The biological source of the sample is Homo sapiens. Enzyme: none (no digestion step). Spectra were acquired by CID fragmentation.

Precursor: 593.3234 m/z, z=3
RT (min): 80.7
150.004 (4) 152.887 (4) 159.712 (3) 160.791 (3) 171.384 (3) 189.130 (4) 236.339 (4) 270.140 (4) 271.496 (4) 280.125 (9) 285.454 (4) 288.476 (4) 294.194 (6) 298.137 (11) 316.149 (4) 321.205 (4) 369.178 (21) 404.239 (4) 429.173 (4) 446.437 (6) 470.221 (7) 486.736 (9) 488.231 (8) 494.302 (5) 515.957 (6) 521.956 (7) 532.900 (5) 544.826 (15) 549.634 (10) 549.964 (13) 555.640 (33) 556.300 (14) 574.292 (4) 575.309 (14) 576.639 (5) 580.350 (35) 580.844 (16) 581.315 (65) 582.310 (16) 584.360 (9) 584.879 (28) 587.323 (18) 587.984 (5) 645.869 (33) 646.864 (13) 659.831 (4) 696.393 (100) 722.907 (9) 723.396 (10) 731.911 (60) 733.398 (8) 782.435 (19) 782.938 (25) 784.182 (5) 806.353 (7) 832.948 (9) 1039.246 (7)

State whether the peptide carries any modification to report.
Yes, as follows: acetylation on the N-terminus.

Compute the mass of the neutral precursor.
Evaluating 3 × (m/z − 1.00728) gives 1776.948 Da.

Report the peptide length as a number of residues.
Its length is 17 residues.

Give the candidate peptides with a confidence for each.
[+42.0106]-ATTATMATSGSARKRLL
P(correct): 0.99
Alternatives: none

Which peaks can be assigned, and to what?
298.137 b3-18
316.149 b3
369.178 b4-18
470.221 b5-18
488.231 b5
494.302 y9^2+
521.956 y15^3+
544.826 y10^2+
555.640 y16^3+
580.350 y11^2+
587.323 p-18^3+
645.869 y12^2+
696.393 y13^2+
722.907 y14-18^2+
723.396 y14-17^2+
731.911 y14^2+
782.435 y15^2+
782.938 y15^2+ 13C
832.948 y16^2+